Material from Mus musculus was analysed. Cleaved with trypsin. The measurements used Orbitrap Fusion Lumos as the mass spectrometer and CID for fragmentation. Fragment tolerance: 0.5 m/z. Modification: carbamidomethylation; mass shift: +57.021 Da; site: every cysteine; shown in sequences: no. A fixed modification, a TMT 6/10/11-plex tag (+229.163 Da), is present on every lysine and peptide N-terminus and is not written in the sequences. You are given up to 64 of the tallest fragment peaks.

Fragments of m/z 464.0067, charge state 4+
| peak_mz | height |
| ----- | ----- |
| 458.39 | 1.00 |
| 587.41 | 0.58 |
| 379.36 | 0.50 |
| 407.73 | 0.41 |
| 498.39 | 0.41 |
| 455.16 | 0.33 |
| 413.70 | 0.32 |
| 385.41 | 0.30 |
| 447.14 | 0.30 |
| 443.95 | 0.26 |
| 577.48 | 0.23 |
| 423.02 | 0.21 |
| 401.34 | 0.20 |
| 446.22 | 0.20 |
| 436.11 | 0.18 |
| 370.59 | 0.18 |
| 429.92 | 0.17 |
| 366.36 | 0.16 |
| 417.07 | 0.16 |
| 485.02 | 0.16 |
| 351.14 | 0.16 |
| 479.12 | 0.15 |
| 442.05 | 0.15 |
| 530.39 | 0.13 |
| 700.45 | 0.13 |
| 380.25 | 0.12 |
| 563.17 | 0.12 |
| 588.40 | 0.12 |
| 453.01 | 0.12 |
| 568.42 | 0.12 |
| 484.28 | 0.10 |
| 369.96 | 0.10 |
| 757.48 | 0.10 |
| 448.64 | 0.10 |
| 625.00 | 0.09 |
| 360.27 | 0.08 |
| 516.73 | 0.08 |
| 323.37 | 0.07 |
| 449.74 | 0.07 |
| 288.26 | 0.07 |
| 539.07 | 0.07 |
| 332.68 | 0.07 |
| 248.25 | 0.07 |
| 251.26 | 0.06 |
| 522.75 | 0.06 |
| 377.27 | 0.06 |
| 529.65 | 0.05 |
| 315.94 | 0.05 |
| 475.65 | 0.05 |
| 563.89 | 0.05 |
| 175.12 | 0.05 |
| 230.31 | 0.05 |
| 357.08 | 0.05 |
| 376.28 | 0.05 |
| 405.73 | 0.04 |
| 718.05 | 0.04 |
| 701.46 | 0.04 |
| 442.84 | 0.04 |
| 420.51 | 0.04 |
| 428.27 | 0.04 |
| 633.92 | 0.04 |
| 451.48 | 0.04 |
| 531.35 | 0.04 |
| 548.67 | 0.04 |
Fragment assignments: y1 +R at 175.12, y2 +L at 288.26, y3 +L at 401.34, y4 +E at 530.39, y5 +G at 587.41, y6 +L at 700.45, y7 +G at 757.48, y7++ at 379.36, b8++ at 577.48, b8+++ at 385.41, b9++ +L at 633.92, b8-H2O++ at 568.42, b9-H2O++ at 625.00, y8++ or b5++ at 429.92, b2-NH3 or y13-H2O+++ at 484.28, y9++ or b6++ at 498.39, y4 13C at 531.35, y5 13C at 588.40, y6 13C at 701.46
Possible peptides:
1. RDEEVHTGLGELLR 99%
Theoretical neutral mass: 1852.0006 Da
Mass error: -1.5 ppm
Explained intensity: 35%
Cleavages seen: 7 of 13
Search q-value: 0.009
Precursor neutral mass: 1851.998 Da
Order taken from the database: R1-T7